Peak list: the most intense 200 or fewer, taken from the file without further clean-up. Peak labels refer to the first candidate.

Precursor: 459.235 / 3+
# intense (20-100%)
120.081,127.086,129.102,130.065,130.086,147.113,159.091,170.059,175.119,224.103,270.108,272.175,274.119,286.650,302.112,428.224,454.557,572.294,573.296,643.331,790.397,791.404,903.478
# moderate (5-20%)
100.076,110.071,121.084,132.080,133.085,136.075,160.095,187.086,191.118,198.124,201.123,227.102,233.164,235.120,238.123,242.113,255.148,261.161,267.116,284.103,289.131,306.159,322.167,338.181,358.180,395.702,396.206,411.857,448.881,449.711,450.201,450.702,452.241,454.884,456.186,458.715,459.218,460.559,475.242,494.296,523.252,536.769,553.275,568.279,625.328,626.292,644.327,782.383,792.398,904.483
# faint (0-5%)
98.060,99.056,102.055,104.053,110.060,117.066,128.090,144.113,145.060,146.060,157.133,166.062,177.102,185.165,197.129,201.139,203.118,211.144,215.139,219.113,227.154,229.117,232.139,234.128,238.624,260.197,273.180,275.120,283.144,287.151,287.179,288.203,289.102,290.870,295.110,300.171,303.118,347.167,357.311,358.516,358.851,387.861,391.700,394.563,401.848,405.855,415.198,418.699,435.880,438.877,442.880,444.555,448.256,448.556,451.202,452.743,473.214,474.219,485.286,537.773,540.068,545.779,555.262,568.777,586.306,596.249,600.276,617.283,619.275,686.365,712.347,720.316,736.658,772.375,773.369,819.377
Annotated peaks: 175.119 (y1+), 338.181 (y2+), 475.242 (y3+), 238.123 (y3++), 572.294 (y4+), 286.650 (y4++), 643.331 (y5+), 322.167 (y5++), 790.397 (y6+), 395.702 (y6++), 903.478 (y7+), 452.241 (y7++), 473.214 (b3+), 586.306 (b4+), 555.262 (y4-NH3+), 773.369 (y6-NH3+), 536.769 (y8-NH3++), 270.108 (b2-NH3+), 456.186 (b3-NH3+), 568.279 (b4-H2O+), 358.180 (b5-H2O++), 144.113 (a1+), 191.118 (internal-FA-CO), 219.113 (internal-FA), 233.164 (internal-LF-CO), 235.120 (internal-PH), 261.161 (internal-LF), 272.175 (internal-WL-CO), 274.119 (internal-DW-CO), 300.171 (internal-WL), 302.112 (internal-DW), 415.198 (internal-DWL), 110.071 (imm(H)), 120.081 (imm(F)), 136.075 (imm(Y)), 159.091 (imm(W)), 121.084 (imm(F) 13C), 160.095 (imm(W) 13C), 238.624 (y3++ 13C), 273.180 (internal-WL-CO 13C), 275.120 (internal-DW-CO 13C), 287.151 (y4++ 13C), 303.118 (internal-DW 13C), 396.206 (y6++ 13C), 452.743 (y7++ 13C), 474.219 (b3+ 13C), 573.296 (y4+ 13C), 791.404 (y6+ 13C), 904.483 (y7+ 13C)
Candidate: [+43.0058]-KDWLFAPHYR 99%
Monoisotopic mass: 1374.6833 Da
Explained intensity: 54%

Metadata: Sample source (organism): Homo sapiens. Enzyme used for proteolysis: trypsin. Which fragmentation method? HCD.